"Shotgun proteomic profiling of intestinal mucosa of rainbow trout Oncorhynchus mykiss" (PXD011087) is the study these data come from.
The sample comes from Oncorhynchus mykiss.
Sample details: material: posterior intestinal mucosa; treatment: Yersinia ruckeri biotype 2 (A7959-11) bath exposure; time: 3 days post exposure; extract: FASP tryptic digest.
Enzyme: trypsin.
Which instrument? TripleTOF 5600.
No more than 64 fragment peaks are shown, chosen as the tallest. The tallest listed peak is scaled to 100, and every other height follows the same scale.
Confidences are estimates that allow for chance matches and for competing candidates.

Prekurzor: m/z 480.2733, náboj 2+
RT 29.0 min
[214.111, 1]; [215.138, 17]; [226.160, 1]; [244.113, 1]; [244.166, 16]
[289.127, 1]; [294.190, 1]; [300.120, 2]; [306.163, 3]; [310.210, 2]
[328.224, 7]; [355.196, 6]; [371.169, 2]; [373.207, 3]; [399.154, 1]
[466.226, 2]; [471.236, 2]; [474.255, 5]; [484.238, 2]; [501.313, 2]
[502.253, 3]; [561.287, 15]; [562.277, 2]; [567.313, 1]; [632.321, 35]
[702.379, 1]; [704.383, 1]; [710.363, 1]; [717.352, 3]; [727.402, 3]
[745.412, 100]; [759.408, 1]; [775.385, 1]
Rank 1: TILASTEPK
Probability: 99%
Molecular formula: C42H74N10O15 | Theoretical neutral mass: 958.5335 Da | Precursor error: -1.5 ppm | Matched intensity: 85% | Bond coverage: 6 of 8 | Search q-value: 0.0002 | Order taken from the database: T1-I2, P8-K9
Annotated peaks: 244.166 is y2+; 373.207 is y3+; 474.255 is y4+; 561.287 is y5+; 632.321 is y6+; 745.412 is y7+; 215.138 is b2+; 328.224 is b3+; 355.196 is y3-H2O+; 727.402 is y7-H2O+; 310.210 is b3-H2O+